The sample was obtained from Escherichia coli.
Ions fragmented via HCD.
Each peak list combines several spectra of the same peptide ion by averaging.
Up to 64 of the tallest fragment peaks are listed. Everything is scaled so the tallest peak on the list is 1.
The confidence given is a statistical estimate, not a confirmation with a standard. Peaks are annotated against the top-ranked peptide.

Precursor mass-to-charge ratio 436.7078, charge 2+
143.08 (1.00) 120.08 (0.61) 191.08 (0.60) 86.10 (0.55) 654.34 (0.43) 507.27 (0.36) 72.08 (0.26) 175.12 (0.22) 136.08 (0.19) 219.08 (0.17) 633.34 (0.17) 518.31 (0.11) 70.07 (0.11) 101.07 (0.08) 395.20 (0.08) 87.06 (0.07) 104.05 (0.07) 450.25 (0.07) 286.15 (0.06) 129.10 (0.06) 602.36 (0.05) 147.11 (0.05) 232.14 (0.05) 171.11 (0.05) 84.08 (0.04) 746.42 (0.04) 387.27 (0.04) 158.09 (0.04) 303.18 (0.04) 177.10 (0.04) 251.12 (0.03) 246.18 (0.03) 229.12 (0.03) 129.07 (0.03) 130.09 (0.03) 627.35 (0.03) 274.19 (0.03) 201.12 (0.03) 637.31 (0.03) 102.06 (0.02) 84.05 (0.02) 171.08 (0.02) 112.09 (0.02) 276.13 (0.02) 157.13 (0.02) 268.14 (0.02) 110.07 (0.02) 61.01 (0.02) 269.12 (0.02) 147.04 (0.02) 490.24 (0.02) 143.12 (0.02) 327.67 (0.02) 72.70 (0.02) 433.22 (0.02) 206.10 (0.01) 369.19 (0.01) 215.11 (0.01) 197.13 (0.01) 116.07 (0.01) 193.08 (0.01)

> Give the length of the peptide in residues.
The peptide is 7 residues long.

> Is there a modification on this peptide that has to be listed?
No, none to report.

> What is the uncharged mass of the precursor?
A neutral mass of 871.401 Da follows from (m/z − 1.00728) × 2.

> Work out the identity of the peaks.
- 175.12: y1
- 303.18: y2
- 450.25: y3
- 507.27: y4
- 654.34: y5
- 327.67: y5(2+)
- 219.08: b2
- 158.09: y1-NH3
- 286.15: y2-NH3
- 433.22: y3-NH3
- 490.24: y4-NH3
- 637.31: y5-NH3
- 191.08: a2
- 276.13: internal FQ
- 84.05: imm. Q-NH3
- 101.07: imm. Q
- 104.05: imm. M
- 112.09: imm. R-NH3
- 120.08: imm. F

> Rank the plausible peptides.
SMFGFQR (almost certain)